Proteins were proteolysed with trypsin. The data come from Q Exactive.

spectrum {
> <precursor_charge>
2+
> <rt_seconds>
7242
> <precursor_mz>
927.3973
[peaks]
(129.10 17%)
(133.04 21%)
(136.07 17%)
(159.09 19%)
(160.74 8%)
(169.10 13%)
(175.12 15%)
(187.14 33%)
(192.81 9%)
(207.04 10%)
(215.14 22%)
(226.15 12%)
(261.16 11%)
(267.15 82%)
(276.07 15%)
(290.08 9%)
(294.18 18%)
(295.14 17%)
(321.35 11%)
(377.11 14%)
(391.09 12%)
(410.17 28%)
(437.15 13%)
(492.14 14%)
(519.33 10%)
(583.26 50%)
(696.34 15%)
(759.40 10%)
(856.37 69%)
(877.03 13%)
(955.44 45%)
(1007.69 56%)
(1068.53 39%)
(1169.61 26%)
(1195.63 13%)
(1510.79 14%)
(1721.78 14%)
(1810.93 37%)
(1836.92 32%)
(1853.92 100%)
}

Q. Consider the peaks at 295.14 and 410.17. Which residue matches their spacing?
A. The two peaks differ by 115.03; this matches aspartate (D), residue mass 115.03.

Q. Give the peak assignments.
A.
- 129.10: y1-18
- 133.04: Imm-C(cam)
- 267.15: a2
- 294.18: y2
- 295.14: b2
- 377.11: internal C(+57.02)DT
- 391.09: internal DC(+57.02)D
- 410.17: b3
- 492.14: internal DC(+57.02)DT
- 583.26: y4
- 696.34: y5
- 856.37: y6
- 955.44: y7
- 1068.53: y8

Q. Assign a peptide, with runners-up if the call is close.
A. FFDC(+57.02)DTLVC(+57.02)LC(+57.02)EFK [secure]